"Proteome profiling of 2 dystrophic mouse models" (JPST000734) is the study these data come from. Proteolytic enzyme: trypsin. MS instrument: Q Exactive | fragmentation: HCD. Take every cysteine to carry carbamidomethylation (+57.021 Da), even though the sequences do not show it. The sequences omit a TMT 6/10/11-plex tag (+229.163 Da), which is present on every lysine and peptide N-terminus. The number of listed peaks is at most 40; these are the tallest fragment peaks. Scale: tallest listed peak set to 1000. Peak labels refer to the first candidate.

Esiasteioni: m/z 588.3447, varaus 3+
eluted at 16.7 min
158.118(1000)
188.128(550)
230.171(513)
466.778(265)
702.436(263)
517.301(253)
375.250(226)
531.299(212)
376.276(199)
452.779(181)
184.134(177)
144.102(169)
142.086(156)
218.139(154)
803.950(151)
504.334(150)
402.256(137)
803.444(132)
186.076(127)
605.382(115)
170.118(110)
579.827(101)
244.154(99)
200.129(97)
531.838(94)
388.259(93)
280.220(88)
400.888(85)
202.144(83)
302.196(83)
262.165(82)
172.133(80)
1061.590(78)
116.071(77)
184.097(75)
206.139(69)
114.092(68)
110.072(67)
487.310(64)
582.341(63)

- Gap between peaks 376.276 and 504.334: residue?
  The gap is 128.058, which matches glutamine (Q), residue mass 128.059.

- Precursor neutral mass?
  Neutral mass: 1762.012 Da; formula: (m/z − 1.00728) × 3.

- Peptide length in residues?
  Peptide length = 9 residues.

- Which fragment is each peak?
  y1 +K (376.28), y2 +Q (504.33), y3 +T (605.38), y4 +P (702.44), b3++ +KSE (402.26), b4++ +E (466.78), b5 +E (1061.59), b5++ (531.30), b6++ +P (579.83), y2-NH3 (487.31), prec-H2O+++ (582.34), tag ion (230.17)

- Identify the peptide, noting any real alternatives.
  KSEEEPTQK
Posterior probability: 99%

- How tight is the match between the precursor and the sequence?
  With a calculated m/z of 588.3433, the error comes to +2.4 ppm.

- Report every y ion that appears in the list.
  y1, y2, y3 and y4.